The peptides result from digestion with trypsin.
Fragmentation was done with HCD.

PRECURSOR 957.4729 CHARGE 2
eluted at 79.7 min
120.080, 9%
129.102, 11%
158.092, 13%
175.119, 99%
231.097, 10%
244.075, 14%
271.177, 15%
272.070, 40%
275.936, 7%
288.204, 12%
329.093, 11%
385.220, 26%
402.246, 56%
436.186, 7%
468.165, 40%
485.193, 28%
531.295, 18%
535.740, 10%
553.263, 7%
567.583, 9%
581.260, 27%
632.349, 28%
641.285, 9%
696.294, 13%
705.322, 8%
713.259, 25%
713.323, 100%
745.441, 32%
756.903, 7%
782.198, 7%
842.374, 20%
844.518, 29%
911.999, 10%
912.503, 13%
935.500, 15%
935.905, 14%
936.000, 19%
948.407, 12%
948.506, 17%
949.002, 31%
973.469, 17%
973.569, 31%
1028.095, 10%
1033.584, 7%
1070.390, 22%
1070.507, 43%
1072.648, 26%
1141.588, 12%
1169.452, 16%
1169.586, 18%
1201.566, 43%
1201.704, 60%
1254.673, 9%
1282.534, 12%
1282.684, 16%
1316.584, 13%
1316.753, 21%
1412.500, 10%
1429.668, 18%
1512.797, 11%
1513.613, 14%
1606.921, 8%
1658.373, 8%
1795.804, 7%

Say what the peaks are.
175.12 y1+; 288.20 y2+; 402.25 y3+; 531.30 y4+; 272.07 b2+; 329.09 b3+; 485.19 b4+; 535.74 b9++; 158.09 y1-NH3+; 271.18 y2-NH3+; 385.22 y3-NH3+; 468.17 b4-NH3+; 244.08 a2+

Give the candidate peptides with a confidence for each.
- (-17.03)-QC(+57.02)GRLDEVEVLTENLR (prob. 99%)

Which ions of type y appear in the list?
y1, y2, y3 and y4.

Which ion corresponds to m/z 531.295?
The peak at m/z 531.295 is assigned to y4+, which represents the last 4 residues (ENLR), charge 1+.

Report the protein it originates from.
Rabenosyn-5 (RBSN, Q9H1K0), residues 755 to 770.